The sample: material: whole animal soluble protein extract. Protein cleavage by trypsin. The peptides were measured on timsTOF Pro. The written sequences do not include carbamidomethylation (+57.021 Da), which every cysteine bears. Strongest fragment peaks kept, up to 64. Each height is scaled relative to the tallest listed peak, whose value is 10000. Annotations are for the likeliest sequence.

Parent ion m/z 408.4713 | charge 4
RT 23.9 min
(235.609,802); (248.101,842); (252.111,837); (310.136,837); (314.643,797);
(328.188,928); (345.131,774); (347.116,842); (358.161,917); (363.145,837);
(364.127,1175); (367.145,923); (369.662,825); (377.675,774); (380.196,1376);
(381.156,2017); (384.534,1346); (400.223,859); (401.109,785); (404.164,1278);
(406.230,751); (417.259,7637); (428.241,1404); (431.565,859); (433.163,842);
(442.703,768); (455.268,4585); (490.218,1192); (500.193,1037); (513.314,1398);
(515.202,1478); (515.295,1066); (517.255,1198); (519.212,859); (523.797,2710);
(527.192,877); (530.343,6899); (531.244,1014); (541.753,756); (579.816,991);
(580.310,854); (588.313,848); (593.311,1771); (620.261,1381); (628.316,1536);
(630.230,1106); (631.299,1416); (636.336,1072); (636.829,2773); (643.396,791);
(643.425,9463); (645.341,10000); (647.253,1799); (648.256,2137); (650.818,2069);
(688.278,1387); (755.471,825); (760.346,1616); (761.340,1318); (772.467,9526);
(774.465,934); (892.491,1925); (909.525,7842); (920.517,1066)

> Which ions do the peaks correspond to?
380.196: internal HEL | 417.259: y3 | 455.268: y7^2+ | 513.314: y4-17 | 517.255: internal HHEL | 523.797: y8^2+ | 530.343: y4 | 588.313: y9^2+ | 636.336: y10-18^2+ | 636.829: y10-17^2+ | 643.425: y5 | 645.341: y10^2+ | 772.467: y6 | 892.491: y7-17 | 909.525: y7

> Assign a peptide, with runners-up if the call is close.
1) DLINEHHELINKR: high, 99%